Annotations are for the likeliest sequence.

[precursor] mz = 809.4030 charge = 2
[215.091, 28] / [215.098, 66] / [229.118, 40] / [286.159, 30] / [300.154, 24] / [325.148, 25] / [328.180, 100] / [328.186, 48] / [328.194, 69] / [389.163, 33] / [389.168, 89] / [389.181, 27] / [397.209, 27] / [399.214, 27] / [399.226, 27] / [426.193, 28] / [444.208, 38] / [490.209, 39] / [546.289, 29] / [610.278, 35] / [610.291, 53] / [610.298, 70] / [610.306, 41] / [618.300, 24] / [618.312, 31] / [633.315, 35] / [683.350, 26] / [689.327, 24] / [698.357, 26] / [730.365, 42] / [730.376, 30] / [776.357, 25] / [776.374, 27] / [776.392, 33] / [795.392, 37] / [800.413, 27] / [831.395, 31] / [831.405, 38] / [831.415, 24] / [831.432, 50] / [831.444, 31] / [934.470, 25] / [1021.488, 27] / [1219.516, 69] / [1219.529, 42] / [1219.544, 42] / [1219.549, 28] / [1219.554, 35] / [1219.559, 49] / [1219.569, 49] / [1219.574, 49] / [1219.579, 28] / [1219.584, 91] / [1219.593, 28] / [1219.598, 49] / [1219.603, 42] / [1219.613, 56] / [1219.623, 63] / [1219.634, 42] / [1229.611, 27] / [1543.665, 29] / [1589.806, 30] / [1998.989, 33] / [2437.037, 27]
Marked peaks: [(389.168, "y4"), (215.098, "b2"), (610.291, "y13++"), (328.186, "b3"), (490.209, "y5"), (444.208, "internal-PTSGT"), (618.312, "y6"), (1219.579, "y13"), (1229.611, "b13"), (776.374, "y8"), (399.226, "b4"), (800.413, "parent-H2O++"), (397.209, "internal-DLAP"), (1021.488, "y11"), (698.357, "b15-H2O++"), (934.470, "y10"), (300.154, "internal-DLA"), (689.327, "y7")]
ID: VDLAPTSGTSAKTPSEG
Confidence: 99%
Next best: none close
Mods: none
Chemical formula: C67H112N18O28
Calculated mass: 1616.7893 Da
Explained intensity: 26%
Bonds covered: 10 of 16
From protein: Peroxisomal multifunctional enzyme type 2 (HSD17B4, P51659)
Organism: Homo sapiens
Measured neutral mass: 1616.791 Da
Stretches of unproven order: V1-D2, P5-T6, G8-T9, P14-G17

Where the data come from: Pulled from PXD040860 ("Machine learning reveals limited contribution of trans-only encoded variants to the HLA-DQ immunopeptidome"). Derived from Homo sapiens. Sample conditions: run type: fraction series; strain: IHW09043; material: HLA-homozygous B lymphoblastoid cells; medium: RPMI with 15% fetal bovine serum and sodium pyruvate; extract: HLA-DQ-bound peptides (SPVL3 antibody affinity eluate); fraction: RP-HPLC fraction 17. No protease step here; the peptides were measured undigested. Data were collected on TripleTOF 5600.